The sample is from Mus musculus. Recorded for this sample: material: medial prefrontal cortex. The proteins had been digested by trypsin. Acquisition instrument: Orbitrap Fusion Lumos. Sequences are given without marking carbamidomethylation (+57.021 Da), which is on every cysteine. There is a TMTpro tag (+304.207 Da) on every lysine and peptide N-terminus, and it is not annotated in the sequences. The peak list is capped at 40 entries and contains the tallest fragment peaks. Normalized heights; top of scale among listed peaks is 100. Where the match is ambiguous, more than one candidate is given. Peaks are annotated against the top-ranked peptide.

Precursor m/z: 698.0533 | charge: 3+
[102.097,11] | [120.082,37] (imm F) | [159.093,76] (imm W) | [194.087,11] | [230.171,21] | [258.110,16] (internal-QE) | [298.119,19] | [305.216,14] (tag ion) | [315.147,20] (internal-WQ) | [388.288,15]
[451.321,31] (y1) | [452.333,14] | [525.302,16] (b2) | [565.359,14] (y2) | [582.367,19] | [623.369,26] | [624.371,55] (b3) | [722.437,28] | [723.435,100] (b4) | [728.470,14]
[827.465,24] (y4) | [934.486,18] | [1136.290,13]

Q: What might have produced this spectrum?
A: {"GYVVWQEVFDNK": "99%"}

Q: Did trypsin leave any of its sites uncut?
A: None were missed.